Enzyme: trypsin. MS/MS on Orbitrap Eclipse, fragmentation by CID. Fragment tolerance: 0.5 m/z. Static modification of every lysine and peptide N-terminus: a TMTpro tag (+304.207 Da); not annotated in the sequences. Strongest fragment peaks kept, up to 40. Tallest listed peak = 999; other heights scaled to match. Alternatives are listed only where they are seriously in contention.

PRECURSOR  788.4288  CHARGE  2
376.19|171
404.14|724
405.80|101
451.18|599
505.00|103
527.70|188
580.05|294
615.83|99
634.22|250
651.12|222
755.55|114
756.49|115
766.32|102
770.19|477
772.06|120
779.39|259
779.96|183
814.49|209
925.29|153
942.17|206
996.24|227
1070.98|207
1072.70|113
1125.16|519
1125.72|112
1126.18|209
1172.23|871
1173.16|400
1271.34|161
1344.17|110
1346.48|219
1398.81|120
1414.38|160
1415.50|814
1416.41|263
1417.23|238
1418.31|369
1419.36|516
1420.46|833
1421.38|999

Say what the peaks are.
1172.23 y7
404.14 b1
451.18 y1
1125.16 b7
1173.16 y7 iso1
580.05 y2
779.39 parent-H2O 2+
634.22 b3
996.24 b6
651.12 y3
942.17 y5
376.19 a1
925.29 b5
505.00 b2

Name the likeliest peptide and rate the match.
VTEQM[+31.9898]AEK
Posterior probability: 0.90
Not ruled out: none

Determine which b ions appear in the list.
b1, b2, b3, b5, b6 and b7.